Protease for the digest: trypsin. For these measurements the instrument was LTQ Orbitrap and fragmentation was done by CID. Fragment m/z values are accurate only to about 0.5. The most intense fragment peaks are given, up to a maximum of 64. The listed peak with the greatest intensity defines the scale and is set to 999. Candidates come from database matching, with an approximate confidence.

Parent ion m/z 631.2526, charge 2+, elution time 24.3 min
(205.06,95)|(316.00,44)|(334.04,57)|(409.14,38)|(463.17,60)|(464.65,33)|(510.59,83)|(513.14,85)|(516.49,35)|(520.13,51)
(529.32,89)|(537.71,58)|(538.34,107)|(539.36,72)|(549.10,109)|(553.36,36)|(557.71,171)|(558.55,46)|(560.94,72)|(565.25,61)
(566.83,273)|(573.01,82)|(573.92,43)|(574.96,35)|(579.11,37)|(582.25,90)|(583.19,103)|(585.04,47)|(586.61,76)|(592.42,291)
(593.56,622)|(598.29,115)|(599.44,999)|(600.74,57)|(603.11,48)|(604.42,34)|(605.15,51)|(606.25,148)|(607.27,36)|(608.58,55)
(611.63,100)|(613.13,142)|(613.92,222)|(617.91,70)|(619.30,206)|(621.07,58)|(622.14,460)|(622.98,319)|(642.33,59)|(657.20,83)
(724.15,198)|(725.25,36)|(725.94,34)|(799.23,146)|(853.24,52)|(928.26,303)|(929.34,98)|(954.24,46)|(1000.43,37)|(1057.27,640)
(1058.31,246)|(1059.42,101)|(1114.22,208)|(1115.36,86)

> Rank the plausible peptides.
GHLTETC[Carbamidomethyl]EEGE (99%)

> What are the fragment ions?
205.06 y2; 316.00 y3-H2O; 334.04 y3; 409.14 b4; 463.17 y4; 520.13 b5-H2O; 529.32 b9^2; 538.34 b5; 557.71 b10^2; 605.15 y5-H2O; 621.07 b6-H2O; 622.14 p-H2O^2; 724.15 y6; 725.25 y6+i; 799.23 b7; 853.24 y7; 928.26 b8; 929.34 b8+i; 954.24 y8; 1057.27 b9; 1058.31 b9+i; 1114.22 b10; 1115.36 b10+i

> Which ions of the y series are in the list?
y2, y3, y4, y6, y7 and y8.

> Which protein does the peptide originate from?
Testis development-related protein (Tdrp, Q8C5P7), residues 172 to 182.